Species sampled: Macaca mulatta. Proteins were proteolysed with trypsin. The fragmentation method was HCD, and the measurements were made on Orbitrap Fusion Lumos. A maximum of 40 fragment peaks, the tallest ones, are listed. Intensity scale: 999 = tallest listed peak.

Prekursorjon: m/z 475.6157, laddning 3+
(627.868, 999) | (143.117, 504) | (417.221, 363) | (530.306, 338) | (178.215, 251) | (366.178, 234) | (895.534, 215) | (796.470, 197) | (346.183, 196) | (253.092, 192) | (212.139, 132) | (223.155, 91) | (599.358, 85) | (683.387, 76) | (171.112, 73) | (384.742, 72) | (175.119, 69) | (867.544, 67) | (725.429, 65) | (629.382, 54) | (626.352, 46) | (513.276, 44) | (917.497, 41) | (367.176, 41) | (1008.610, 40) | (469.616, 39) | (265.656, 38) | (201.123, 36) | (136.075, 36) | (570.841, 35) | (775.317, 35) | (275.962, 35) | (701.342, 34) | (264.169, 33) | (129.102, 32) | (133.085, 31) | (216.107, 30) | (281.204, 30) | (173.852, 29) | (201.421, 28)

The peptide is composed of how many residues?
It contains 14 residues.

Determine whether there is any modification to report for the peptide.
Nope.

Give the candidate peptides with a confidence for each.
GLGGLRELVLAGNR (prob. 0.99)

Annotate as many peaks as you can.
143.117  a2
171.112  b2
175.119  y1
265.656  y5++
346.183  y3
417.221  y4
469.616  prec-H2O+++
513.276  y5-NH3
530.306  y5
570.841  y10++
599.358  y11++
627.868  y12++
629.382  y6
683.387  b7
725.429  y7-NH3
796.470  b8
867.544  a9
895.534  b9
1008.610  b10

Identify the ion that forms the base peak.
The annotation at m/z 627.868 is y12++, which stands for the last 12 residues (GGLRELVLAGNR), charge 2+.

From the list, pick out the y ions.
y1, y3, y4, y5, y6, y10, y11 and y12.